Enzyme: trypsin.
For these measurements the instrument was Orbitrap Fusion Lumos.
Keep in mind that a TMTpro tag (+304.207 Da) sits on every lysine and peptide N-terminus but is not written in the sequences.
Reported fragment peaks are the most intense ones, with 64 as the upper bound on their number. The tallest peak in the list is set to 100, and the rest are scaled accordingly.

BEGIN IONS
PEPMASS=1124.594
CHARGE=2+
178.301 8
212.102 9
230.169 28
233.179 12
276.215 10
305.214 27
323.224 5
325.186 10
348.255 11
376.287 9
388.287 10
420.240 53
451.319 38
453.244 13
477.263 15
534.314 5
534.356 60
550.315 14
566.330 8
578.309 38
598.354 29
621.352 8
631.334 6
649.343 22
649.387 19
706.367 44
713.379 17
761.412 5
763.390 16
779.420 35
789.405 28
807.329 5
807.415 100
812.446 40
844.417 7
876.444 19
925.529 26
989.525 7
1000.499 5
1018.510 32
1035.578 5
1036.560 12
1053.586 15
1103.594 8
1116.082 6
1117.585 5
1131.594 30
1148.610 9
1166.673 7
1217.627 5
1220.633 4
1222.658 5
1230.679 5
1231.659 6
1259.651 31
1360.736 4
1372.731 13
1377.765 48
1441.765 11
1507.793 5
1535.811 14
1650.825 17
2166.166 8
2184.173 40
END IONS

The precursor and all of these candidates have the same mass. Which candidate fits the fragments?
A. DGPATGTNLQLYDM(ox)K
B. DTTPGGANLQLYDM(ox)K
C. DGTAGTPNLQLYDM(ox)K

DGTAGTPNLQLYDM(ox)K, listed as C.

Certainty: confident
Labelled peaks:
b6: 807.415
y2-64: 534.356
b1: 420.240
y9-64: 1377.765
b5: 706.367
y4-64: 812.446
y1: 451.319
b3: 578.309
a6: 779.420
b8: 1018.510
b10: 1259.651
b9: 1131.594
y2: 598.354
b6-18: 789.405
intact tag: 305.214
y5-64: 925.529
b4: 649.343
y3-64: 649.387
y4: 876.444
y3: 713.379
b13: 1650.825
y10-17^2+: 763.390
y6-64: 1053.586
b2: 477.263
a3: 550.315
b12: 1535.811
b11: 1372.731
internal-PNLQ: 453.244
y9: 1441.765
internal-PNL: 325.186
internal-PN: 212.102
a9: 1103.594
a4: 621.352
internal-PNLQL: 566.330
y7-64: 1166.673
y5: 989.525
a10: 1231.659
precursor-17^2+: 1116.082
b4-18: 631.334
y7: 1230.679
y6: 1117.585
b8-18: 1000.499